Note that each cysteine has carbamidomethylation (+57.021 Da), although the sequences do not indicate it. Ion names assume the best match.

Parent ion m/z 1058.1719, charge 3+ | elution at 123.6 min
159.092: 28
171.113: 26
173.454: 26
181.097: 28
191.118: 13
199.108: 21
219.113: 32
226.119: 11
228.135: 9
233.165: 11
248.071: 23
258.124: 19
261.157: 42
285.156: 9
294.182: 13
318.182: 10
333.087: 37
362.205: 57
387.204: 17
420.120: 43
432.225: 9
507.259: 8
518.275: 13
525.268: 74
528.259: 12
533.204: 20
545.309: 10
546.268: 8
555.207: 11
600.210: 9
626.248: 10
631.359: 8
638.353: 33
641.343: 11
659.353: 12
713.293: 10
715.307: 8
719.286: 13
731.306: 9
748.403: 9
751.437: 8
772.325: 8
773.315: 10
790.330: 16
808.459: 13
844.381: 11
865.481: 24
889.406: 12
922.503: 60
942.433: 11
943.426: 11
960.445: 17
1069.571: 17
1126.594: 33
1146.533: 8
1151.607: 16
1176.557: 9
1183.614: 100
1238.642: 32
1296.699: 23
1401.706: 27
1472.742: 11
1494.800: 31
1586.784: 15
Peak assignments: 261.157 = y2 +NK | 362.205 = y3 +T | 525.268 = y4 +Y | 638.353 = y5 +L | 751.437 = y6 +L | 808.459 = y7 +G | 865.481 = y8 +G | 922.503 = y9 +G | 1069.571 = y10 +F | 1126.594 = y11 +G | 1183.614 = y12 +G | 1296.699 = y13 +L | 1494.800 = y15 +PT | 219.113 = b2 +FA | 318.182 = b3 +V | 432.225 = b4 +N | 889.406 = b9 | 960.445 = b10 +A | 1146.533 = b11 +W | 507.259 = y4-H2O | 715.307 = b7-H2O | 772.325 = b8-H2O | 773.315 = b8-NH3 | 942.433 = b10-H2O | 943.426 = b10-NH3 | 191.118 = a2 | 171.113 = int. AV | 181.097 = int. PT-H2O | 199.108 = int. PT | 228.135 = int. GVA | 248.071 = int. SC | 258.124 = int. AW | 285.156 = int. AVN | 333.087 = int. CGD | 387.204 = int. WLS | 420.120 = int. SCGD | 159.092 = imm(W)
Top hit: FAVNN[Deamidated]GEGVAWLSCGDPTLGGFGGGLLYTNK
Match confidence: 30%
Observed mass: 3171.494 Da

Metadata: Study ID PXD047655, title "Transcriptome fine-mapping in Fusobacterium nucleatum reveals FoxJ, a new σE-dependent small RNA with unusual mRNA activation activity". Taxon: Fusobacterium nucleatum subsp. nucleatum ATCC 23726. Digestion of the proteins employed trypsin. The measurements used Orbitrap Fusion as the mass spectrometer and HCD for fragmentation.